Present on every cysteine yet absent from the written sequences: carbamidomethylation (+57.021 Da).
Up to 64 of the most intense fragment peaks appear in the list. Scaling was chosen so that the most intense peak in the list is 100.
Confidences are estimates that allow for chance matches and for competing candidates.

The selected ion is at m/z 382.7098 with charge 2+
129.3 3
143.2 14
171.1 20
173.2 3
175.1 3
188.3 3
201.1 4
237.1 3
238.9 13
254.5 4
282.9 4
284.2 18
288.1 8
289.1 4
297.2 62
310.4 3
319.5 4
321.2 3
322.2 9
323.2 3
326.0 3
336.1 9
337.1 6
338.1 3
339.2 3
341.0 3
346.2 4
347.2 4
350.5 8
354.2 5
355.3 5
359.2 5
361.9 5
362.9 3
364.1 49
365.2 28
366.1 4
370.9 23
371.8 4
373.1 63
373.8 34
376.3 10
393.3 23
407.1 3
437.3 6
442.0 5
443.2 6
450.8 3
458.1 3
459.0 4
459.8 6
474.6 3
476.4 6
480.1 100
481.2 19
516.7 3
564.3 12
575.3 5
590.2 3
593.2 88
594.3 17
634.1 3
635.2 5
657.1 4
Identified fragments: 143.2 = a2 | 171.1 = b2 | 175.1 = y1 | 284.2 = b3 | 297.2 = y5^2+ | 322.2 = y2 | 373.1 = precursor-H2O^2+ | 393.3 = y3 | 480.1 = y4 | 481.2 = y4 isotope | 575.3 = y5-H2O | 593.2 = y5 | 594.3 = y5 isotope
Assignment: GLLSAM(ox)R picked at isotope +1 - confident
Calculated mass: 762.4058 Da
Backbone bonds with an ion: 5 of 6
Protein: Metabotropic glutamate receptor 1 (Grm1, P97772)
Position in protein: 298-304
Taxon: Mus musculus

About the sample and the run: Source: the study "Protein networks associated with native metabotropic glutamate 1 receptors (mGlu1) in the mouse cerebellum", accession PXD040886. Sample species: Mus musculus. Protein cleavage by trypsin. Instrument = LTQ Orbitrap; fragmentation = CID. MS2 resolution: low (0.5 m/z tolerance).